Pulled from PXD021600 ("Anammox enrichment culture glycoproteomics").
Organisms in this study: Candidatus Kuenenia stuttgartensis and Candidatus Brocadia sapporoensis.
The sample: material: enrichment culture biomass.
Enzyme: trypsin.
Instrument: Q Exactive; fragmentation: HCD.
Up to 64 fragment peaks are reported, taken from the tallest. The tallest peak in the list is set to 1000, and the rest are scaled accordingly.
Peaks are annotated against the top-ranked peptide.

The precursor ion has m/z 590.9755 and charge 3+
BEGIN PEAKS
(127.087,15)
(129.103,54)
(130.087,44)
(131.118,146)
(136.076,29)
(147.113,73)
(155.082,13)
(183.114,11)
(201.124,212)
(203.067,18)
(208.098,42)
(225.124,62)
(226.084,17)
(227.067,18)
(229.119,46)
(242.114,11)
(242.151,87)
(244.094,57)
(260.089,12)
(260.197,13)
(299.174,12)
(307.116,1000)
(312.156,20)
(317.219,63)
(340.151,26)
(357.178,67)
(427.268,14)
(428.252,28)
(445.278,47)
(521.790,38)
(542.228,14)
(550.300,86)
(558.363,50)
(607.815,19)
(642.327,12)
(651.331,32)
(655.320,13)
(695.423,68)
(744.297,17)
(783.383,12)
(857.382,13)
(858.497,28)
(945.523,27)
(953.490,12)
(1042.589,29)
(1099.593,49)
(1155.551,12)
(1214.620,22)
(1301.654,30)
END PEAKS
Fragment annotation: y1 +K at 147.11; y2 +L at 260.20; y3 +G at 317.22; y4 +Q at 445.28; y5 +I at 558.36; y6 +H at 695.42; y8 +SY at 945.52; y9(2+) +P at 521.79; y10 +G at 1099.59; y10(2+) at 550.30; y11 +D at 1214.62; y11(2+) at 607.82; y12 +S at 1301.65; y12(2+) at 651.33; b2 +LQ at 242.15; b3 +D at 357.18; y1-18 at 129.10; y1-17 at 130.09; y4-18 at 427.27; y4-17 at 428.25; y12-18(2+) at 642.33; b2-17 at 225.12; b3-17 at 340.15; internal GPS at 242.11; internal SDG at 260.09; internal IQG at 299.17; imm(Y) at 136.08
Peptide call: LQDISDGPSYHIQGLK
Confidence: high, 99%
Other contenders: none
Precursor mass error: +5.6 ppm; Share of listed intensity explained: 38%; Backbone bonds with an ion: 13 of 15; From protein: Nitrite oxidoreductase subunit A (narG, Q1PZD8); Protein's organism: Kuenenia stuttgartiensis